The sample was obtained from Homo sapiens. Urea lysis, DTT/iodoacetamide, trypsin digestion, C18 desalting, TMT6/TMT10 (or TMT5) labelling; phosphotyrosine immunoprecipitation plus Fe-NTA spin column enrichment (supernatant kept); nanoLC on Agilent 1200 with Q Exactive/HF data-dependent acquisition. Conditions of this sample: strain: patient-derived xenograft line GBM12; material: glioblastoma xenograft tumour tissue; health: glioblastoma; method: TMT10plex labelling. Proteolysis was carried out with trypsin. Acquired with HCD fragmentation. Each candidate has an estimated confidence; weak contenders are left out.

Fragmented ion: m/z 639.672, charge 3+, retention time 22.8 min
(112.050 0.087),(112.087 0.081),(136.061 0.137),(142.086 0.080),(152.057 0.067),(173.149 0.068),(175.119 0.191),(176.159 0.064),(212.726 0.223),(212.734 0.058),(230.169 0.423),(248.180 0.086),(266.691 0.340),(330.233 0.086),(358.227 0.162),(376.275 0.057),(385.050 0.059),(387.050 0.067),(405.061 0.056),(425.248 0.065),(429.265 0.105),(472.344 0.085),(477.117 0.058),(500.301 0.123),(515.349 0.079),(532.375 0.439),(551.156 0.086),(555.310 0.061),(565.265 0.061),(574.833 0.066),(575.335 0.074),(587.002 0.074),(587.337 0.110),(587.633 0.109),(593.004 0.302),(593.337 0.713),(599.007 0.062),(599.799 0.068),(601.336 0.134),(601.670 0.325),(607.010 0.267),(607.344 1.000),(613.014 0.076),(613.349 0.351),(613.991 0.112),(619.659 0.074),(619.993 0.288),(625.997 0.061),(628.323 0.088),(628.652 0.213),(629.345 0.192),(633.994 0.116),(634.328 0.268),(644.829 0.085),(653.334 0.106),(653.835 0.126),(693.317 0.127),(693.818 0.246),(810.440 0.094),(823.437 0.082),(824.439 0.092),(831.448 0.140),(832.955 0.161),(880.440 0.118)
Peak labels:
- y2, 532.375
- intact tag, 230.169
- y2^2+, 266.691
- parent-H3PO4^3+, 607.010
- b4, 629.345
- y1, 175.119
- b1, 358.227
- b9^2+, 693.317
- b3, 500.301
- parent-NH3^3+, 633.994
- b2, 429.265
- a1, 330.233
- y7^2+, 644.829
- imm(R-NH3), 112.087
- y2-NH3, 515.349
What it could be:
1. [TMT6plex]-QAAEY[Phospho]REIDK[TMT6plex]R | high
PTMs: a TMT 6/10/11-plex tag on the N-terminus, phosphorylation on Y5 and a TMT 6/10/11-plex tag on K10
Calculated mass: 1915.9923 Da
Bonds covered: 6 of 10
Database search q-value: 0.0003
Order not fixed by the main ion series: Y5-D9